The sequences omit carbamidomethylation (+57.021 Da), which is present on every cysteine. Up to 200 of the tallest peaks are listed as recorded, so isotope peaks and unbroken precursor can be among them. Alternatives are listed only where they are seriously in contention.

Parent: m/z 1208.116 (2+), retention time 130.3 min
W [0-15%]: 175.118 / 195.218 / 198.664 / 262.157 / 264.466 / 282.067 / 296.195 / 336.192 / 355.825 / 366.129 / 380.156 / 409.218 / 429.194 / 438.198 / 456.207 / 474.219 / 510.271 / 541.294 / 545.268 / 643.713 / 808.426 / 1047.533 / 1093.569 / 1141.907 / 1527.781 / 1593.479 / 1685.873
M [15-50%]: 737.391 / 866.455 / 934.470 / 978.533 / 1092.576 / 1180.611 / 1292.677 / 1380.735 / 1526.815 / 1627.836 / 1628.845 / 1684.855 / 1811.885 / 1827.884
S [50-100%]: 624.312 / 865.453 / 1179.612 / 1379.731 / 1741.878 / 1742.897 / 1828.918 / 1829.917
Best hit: LGTSDLSGGTFSLSNIGAIGGTYAR - near certain, 99%
Modified residues: none
Theoretical neutral mass: 2414.2078 Da
Neutral mass: 2414.217 Da
Order taken from the database: L1-D5, Y23-A24
Annotated peaks: 175.118 y1, 409.218 y3, 456.207 b5-18, 474.219 b5, 510.271 y4, 624.312 y6, 737.391 y7, 808.426 y8, 865.453 y9, 866.455 y9 M+1, 978.533 y10, 1092.576 y11, 1179.612 y12, 1180.611 y12 M+1, 1292.677 y13, 1379.731 y14, 1380.735 y14 M+1, 1526.815 y15, 1627.836 y16, 1628.845 y16 M+1, 1684.855 y17, 1741.878 y18, 1811.885 y19-17, 1828.918 y19, 1829.917 y19 M+1

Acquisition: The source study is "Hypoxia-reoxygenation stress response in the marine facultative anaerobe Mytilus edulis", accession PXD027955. Sample origin: Mytilus edulis. Peptides were generated by digestion with trypsin. Acquisition was done on Q Exactive.